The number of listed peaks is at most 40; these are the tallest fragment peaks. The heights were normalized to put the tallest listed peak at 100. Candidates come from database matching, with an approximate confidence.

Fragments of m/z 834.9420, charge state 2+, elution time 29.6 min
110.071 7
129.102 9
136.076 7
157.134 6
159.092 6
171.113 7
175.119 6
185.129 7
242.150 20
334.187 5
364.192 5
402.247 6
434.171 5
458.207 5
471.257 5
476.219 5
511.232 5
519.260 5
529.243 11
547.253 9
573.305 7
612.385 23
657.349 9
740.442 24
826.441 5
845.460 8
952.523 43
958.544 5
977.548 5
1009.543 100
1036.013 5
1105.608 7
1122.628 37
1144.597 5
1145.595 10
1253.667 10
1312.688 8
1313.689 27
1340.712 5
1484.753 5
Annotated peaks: 175.119 is y1+ | 402.247 is y3+ | 612.385 is y5+ | 740.442 is y6+ | 952.523 is y8+ | 1009.543 is y9+ | 1122.628 is y10+ | 1253.667 is y11+ | 1340.712 is y12+ | 1484.753 is y14+ | 185.129 is b2+ | 547.253 is b6+ | 1105.608 is y10-NH3+ | 529.243 is b6-H2O+ | 157.134 is a2+ | 519.260 is a6+ | 171.113 is int. LG
First choice: IASGSMLGPDQPINLR
P(correct): 98%
Elemental formula: C71H121N21O23S
Mass error: +1.8 ppm
Share of listed intensity explained: 63%
Backbone bonds with an ion: 10 of 15
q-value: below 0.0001
Protein's organism: Akkermansia muciniphila
Stretches of unproven order: I1-A2, S3-G4, P9-D10, P12-I13, N14-L15

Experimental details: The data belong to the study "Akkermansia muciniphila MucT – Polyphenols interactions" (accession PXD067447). Sample organism: Akkermansia muciniphila ATCC BAA-835. Sample conditions: strain: MucT (ATCC BAA-835); material: cells; medium: basal medium; treatment: vehicle control; time: 12 h. Peptides were produced with trypsin as the protease. Spectra from Orbitrap Exploris 480, fragmentation method HCD.